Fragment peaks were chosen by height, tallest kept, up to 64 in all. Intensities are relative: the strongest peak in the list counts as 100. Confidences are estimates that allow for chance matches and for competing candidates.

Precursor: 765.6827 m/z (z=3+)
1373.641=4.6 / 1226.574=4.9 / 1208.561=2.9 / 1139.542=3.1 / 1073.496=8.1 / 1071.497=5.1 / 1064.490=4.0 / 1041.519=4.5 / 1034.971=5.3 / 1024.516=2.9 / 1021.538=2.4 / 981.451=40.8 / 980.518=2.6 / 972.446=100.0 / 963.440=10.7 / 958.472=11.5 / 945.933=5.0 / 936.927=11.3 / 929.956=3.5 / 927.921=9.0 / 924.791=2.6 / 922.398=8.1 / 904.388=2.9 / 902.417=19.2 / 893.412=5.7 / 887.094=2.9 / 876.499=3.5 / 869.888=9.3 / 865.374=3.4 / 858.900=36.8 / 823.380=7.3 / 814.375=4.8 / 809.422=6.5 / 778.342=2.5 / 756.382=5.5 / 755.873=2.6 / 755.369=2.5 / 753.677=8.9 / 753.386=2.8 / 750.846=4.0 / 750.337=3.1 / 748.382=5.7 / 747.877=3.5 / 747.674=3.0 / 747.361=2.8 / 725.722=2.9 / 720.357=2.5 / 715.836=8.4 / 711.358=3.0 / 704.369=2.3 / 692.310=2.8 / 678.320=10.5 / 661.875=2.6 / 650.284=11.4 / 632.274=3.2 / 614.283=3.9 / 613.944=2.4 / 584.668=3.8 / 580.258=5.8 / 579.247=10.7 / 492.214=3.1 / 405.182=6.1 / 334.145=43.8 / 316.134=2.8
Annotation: y3+ +PSM (334.145), y4+ +A (405.182), y5+ +S (492.214), y6+ +S (579.247), y7+ +A (650.284), y8+ +Q (778.342), y9+ +S (865.374), y10+ +G (922.398), b7+ (809.422), b9+ +SQ (1024.516), b10+ +D (1139.542), b11+ +S (1226.574), b12+ +F (1373.641), y3-H2O+ (316.134), y7-H2O+ (632.274), y10-H2O+ (904.388), b11-H2O+ (1208.561)
Rank 1: FPPPQELSQDSFGSQASSAPSM
Estimated confidence: 99%
Not ruled out: -
Elemental formula: C99H147N25O36S
Share of listed intensity explained: 23%
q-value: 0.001
From protein: AT-rich interactive domain-containing protein 1A (Arid1a, A2BH40)
Protein's organism: Mus musculus
Observed mass: 2294.026 Da
Peptide ends: one end was not made by the enzyme

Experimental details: The sample under study is from Mus musculus. Experimental condition: strain: mouse embryonic stem cells; material: nuclear extract; treatment: DSSO cross-linking; extract: anti-ARID1A immunoprecipitation, high-pH reversed-phase fractionated. Proteins were digested with trypsin. Setup: Orbitrap Fusion Lumos, CID.